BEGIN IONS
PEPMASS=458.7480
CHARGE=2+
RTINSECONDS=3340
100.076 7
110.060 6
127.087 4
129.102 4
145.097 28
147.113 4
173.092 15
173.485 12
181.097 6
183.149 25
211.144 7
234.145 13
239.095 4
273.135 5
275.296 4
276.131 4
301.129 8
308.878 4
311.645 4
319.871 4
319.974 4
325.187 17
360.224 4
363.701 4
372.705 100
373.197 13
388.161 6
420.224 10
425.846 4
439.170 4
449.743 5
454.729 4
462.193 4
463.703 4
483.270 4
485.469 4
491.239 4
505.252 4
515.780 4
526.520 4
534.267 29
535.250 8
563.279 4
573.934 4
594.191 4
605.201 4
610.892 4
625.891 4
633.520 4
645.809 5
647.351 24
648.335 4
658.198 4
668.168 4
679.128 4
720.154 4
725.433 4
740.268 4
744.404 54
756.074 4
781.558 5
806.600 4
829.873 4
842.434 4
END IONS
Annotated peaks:
- y1-18, 129.102
- a2, 145.097
- y1, 147.113
- b2, 173.092
- internal PL-28, 183.149
- internal PL, 211.144
- y2, 234.145
- internal NW-28, 273.135
- internal NW, 301.129
- internal PLN, 325.187
- y6-18^2, 363.701
- y6^2, 372.705
- internal NWS, 388.161
- y3, 420.224
- precursor-18^2, 449.743
- y4, 534.267
- y5, 647.351
- y6, 744.404
Top candidate: ATPLNWSK - very strong, 99%
Mods: none; Molecular formula: C42H65N11O12; Calculated mass: 915.4814 Da; Mass error: +0.0 ppm; Cleavages seen: 6 of 7; Neutral mass: 915.481 Da; Order not fixed by the main ion series: A1-T2

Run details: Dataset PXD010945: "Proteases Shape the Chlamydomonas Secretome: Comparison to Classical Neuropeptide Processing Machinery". The sample comes from Chlamydomonas reinhardtii. The sample: material: soluble secretome of mating gametes; extract: SDS-PAGE gel slice, tryptic digest. The peptides result from digestion with trypsin. Data acquired on Orbitrap Fusion.